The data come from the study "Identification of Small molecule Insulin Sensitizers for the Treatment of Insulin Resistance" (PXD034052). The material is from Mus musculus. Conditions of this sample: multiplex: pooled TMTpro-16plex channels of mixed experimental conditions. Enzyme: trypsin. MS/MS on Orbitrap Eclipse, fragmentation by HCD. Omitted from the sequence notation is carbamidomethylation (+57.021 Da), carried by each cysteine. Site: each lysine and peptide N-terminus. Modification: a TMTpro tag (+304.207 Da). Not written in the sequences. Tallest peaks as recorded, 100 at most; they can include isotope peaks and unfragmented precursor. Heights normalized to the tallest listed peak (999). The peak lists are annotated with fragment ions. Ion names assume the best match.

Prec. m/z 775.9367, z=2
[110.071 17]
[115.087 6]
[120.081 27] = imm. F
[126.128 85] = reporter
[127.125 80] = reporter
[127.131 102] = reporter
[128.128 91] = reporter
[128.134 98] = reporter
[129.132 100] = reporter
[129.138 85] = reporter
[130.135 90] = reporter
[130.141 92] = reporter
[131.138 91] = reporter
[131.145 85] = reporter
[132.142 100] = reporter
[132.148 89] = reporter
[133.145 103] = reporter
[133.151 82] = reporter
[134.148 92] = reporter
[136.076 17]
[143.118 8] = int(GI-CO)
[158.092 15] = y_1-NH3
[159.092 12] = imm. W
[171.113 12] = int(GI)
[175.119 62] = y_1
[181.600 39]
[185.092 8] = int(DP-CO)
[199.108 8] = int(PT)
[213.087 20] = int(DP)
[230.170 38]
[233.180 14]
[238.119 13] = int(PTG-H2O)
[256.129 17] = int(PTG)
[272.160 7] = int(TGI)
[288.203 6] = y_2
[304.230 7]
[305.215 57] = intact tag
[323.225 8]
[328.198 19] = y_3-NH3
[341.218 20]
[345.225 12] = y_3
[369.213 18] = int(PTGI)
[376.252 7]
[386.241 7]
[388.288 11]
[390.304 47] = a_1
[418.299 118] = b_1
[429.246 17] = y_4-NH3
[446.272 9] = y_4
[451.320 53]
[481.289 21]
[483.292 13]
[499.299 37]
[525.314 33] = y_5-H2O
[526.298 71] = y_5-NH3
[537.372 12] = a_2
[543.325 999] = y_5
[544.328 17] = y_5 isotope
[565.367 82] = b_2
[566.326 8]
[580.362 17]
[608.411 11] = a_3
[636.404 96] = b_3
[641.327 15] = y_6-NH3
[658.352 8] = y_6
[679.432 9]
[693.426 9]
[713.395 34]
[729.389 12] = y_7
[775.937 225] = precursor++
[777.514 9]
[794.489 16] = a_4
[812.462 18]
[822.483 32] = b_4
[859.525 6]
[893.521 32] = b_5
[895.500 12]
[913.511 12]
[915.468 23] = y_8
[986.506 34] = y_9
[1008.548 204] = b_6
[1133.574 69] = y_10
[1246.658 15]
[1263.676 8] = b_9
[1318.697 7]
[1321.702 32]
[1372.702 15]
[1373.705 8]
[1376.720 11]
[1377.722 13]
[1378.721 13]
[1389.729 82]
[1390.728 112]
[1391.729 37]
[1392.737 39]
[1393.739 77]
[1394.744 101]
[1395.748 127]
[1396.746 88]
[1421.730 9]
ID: LFAWADPTGIR [secure, 99%]
Formula: C67[13C]7H112N16[15N]2O18 | Explained intensity: 76% | Backbone bonds with an ion: 10 of 10 | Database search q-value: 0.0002 | Species: Mus musculus